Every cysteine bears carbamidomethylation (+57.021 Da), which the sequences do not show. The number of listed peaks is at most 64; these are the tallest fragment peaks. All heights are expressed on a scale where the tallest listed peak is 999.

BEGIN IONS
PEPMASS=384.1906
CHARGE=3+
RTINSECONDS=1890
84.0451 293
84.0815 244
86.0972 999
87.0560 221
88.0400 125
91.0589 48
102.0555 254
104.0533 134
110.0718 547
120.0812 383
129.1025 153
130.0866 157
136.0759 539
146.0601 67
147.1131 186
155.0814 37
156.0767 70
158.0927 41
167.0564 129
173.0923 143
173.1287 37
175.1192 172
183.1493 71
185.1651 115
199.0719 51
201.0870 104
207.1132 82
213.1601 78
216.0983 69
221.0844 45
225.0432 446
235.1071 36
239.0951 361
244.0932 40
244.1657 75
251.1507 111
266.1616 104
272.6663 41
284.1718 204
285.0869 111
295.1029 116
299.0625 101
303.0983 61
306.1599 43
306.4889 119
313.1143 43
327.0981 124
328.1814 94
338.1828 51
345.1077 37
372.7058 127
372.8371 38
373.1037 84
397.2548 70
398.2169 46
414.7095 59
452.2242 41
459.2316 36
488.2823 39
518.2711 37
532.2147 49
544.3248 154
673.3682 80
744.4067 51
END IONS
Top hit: NEYAEFLHK 99%
PTMs: none | Error: +3.9 ppm | Order taken from the database: N1-E2
Peak assignments: Imm-E-18 84.0451 | Imm-K-17 84.0815 | Imm-L/I 86.0972 | a1 87.0560 | Imm-E 102.0555 | Imm-H 110.0718 | Imm-F 120.0812 | y1-18 129.1025 | y1-17 130.0866 | Imm-Y 136.0759 | y1 147.1131 | int. AE-28 173.0923 | int. AE 201.0870 | int. YA-28 207.1132 | a2 216.0983 | int. YA 235.1071 | b2 244.0932 | int. LH 251.1507 | y2-18 266.1616 | y4^2+ 272.6663 | y2 284.1718 | y5-18^2+ 328.1814 | y6^2+ 372.7058 | y3 397.2548 | int. FLH 398.2169 | y4 544.3248 | y5 673.3682 | y6 744.4067

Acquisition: Protein digestion was performed with trypsin. Fragmentation method: HCD.